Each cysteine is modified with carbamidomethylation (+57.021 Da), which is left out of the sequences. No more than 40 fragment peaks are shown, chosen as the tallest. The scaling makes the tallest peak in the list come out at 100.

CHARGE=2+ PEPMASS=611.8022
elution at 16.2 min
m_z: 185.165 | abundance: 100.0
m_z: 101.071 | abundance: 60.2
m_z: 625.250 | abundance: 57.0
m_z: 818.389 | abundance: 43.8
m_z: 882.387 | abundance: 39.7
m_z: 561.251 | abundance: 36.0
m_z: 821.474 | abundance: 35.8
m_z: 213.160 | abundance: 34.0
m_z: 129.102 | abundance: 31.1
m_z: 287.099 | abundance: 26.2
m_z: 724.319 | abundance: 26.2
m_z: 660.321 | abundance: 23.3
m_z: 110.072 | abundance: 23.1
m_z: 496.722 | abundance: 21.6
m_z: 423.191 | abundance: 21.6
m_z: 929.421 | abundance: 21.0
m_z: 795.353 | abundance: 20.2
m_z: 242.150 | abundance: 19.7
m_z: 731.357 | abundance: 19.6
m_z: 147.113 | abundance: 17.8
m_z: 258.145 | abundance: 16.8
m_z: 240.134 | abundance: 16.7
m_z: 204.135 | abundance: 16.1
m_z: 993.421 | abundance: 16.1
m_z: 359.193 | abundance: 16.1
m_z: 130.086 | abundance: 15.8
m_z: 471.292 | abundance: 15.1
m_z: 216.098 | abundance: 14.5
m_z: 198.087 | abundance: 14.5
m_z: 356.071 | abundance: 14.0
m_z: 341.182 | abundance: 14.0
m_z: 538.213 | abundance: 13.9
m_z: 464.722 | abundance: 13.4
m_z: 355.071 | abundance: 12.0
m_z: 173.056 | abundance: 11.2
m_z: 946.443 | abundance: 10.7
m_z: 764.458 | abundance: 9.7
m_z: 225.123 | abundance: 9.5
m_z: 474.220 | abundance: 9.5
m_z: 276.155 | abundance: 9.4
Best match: VLQSAVSDM[Oxidation]EK, probability 99%
PTMs: oxidation on M9; Formula: C50H87N13O20S; Calculated mass: 1221.5911 Da; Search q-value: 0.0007; Residues the ladder does not order: V1-L2
Ion assignments: y_1 = 147.113 | y_2 = 276.155 | y_3 = 423.191 | y_4 = 538.213 | y_5 = 625.250 | y_6 = 724.319 | y_7 = 795.353 | y_8 = 882.387 | b_2 = 213.160 | y_1-H2O = 129.102 | y_1-NH3 = 130.086 | y_2-H2O = 258.145 | y_3-CH4SO = 359.193 | y_4-CH4SO = 474.220 | y_5-CH4SO = 561.251 | y_6-CH4SO = 660.321 | y_7-CH4SO = 731.357 | y_8-CH4SO = 818.389 | y_9-CH4SO = 946.443 | y_9-NH3 = 993.421 | y_9-H2O++ = 496.722 | a_2 = 185.165 | int. QS-H2O = 198.087 | int. QS = 216.098 | int. LQ = 242.150 | imm Q = 101.071

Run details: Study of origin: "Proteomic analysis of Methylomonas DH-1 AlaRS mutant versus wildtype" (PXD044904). Material from Methylomonas sp. was analysed. Sample conditions: strain: DH-1; material: cells; medium: nitrate mineral salts medium with 20% methane. The peptides result from digestion with trypsin. Recorded with HCD fragmentation (instrument: Q Exactive Plus).